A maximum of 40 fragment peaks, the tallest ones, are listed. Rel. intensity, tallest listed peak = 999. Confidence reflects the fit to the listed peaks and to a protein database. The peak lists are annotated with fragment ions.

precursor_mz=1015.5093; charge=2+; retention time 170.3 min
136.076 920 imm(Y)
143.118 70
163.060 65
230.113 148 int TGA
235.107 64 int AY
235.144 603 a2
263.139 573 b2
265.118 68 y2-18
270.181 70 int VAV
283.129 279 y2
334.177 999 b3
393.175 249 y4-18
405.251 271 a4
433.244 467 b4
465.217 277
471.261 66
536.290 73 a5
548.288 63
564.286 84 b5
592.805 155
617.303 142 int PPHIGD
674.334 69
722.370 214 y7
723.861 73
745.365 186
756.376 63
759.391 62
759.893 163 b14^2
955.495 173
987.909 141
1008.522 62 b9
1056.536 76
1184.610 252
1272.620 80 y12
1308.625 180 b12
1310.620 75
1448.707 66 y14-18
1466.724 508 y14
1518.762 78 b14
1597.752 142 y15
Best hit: YVAVMPPHIGDQPLTGAYT
Match confidence: confident, 99%
Runners-up: -
PTMs: none
Error: +3.0 ppm
Bond coverage: 9 of 18
Order not shown by the fragments: Y1-V2, H8-I9, G10-Q12, P13-L14, T15-A17, Y18-T19

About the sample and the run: Biological source: Homo sapiens. Sample details: method: Q Exactive, LC-MS/MS. Spectra were acquired by HCD fragmentation.